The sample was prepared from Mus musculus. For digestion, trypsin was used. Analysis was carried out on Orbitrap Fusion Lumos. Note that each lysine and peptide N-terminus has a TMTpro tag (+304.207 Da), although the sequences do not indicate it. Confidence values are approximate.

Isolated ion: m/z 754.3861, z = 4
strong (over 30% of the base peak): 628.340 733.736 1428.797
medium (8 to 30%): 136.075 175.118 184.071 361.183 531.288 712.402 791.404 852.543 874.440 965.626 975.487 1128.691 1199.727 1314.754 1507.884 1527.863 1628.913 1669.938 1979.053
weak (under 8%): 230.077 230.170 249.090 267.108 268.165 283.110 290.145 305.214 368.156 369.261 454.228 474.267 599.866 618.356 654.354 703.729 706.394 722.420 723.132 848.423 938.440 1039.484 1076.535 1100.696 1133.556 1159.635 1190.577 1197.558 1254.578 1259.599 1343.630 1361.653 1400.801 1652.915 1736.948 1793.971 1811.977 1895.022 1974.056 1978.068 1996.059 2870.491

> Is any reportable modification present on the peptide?
Reportable modification: yes; oxidation on M9 and oxidation on M15.

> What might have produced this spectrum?
KDLYANNVM[+15.9949]SGGTTM[+15.9949]YPGIADR - confident, 99%

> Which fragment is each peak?
136.075: imm. Y, 175.118: y_1, 249.090: internal-TM[+15.9949], 268.165: internal-PGI, 290.145: y_2, 305.214: cleaved tag, 361.183: y_3, 369.261: b_1^2, 454.228: internal-PGIAD, 474.267: y_4, 531.288: y_5, 628.340: y_6, 791.404: y_7, 852.543: b_2, 874.440: y_8-CH4SO, 938.440: y_8, 965.626: b_3, 975.487: y_9-CH4SO, 1039.484: y_9, 1076.535: y_10-CH4SO, 1100.696: a_4, 1128.691: b_4, 1133.556: y_11-CH4SO, 1190.577: y_12-CH4SO, 1197.558: y_11, 1199.727: b_5, 1254.578: y_12

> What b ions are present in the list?
b1, b2, b3, b4 and b5.

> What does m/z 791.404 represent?
Peak m/z 791.404 -> y_7: the last 7 residues (YPGIADR), charge 1+.